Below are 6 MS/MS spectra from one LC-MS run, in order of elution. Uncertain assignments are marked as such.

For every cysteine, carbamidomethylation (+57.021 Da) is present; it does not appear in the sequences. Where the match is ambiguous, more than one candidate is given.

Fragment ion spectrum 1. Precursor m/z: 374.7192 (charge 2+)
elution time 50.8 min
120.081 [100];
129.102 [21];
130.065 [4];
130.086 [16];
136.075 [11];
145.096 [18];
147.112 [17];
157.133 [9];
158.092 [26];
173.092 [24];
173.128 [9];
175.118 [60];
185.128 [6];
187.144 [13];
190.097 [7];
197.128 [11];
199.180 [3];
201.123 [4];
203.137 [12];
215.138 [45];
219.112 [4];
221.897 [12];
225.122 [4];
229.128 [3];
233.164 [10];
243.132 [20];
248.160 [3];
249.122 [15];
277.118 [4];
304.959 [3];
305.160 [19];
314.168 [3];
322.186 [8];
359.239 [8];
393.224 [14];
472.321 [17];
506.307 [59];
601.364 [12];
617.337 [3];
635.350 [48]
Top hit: unidentified

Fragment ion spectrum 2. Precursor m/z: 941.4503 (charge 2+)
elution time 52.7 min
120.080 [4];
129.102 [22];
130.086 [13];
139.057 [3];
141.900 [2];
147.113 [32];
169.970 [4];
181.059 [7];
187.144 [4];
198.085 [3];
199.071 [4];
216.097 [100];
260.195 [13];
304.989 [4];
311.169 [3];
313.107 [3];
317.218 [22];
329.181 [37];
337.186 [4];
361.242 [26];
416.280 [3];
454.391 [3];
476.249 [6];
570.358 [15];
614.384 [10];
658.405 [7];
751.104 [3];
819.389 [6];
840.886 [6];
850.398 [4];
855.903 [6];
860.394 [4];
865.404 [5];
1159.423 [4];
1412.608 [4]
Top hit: unknown

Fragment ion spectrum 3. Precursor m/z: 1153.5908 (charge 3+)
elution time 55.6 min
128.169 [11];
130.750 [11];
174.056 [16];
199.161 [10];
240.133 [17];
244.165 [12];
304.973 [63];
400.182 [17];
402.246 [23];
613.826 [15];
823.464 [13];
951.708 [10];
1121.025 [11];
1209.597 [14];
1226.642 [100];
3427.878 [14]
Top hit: unidentified

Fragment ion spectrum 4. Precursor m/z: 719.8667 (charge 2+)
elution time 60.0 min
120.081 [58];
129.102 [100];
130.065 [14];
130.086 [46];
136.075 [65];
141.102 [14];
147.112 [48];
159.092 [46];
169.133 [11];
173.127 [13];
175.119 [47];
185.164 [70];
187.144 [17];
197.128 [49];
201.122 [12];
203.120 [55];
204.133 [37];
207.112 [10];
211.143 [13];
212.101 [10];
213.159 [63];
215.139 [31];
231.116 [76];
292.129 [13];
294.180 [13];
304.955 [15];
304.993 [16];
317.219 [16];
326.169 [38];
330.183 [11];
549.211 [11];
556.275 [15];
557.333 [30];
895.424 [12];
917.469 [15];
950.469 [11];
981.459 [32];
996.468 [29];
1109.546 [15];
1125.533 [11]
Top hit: none found

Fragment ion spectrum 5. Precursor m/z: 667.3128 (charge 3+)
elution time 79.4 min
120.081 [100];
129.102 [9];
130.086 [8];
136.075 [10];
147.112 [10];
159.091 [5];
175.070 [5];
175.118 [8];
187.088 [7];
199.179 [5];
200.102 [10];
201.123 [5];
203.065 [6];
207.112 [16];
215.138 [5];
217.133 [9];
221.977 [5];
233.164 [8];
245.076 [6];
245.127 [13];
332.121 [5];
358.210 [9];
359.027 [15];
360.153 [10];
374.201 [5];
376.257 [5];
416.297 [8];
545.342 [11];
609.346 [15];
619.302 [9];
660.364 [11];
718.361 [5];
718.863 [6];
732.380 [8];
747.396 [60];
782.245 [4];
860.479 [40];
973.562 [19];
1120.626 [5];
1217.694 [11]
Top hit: (+42.01)-M(+15.99)NYM(+15.99)PGTASLIEDIDKK 0.50; anything else 0.50
Peak assignments: y1 +K 147.11, y6 747.40, y6++ 374.20, y7 +I 860.48, y8 +L 973.56, y1-H2O 129.10, y1-NH3 130.09, Imm-Y 136.08

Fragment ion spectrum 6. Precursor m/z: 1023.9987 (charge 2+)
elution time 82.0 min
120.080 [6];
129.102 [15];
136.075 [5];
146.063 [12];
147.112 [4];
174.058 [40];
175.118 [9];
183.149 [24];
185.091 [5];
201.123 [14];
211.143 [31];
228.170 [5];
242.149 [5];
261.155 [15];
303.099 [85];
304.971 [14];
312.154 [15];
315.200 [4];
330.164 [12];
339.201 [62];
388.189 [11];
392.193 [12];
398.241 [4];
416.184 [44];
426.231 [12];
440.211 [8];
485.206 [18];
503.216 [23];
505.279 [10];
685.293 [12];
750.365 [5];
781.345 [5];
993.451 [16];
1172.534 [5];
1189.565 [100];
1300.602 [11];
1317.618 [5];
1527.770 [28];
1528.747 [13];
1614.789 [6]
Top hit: no confident match

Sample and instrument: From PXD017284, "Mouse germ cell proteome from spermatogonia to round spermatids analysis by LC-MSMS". Sampled organism(s): Mus musculus. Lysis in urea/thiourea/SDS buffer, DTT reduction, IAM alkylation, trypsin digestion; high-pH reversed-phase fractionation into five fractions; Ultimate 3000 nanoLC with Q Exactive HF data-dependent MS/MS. Sample details: material: male germ cells; fraction: fraction 3. The peptides result from digestion with trypsin. Acquisition: HCD on Q Exactive HF.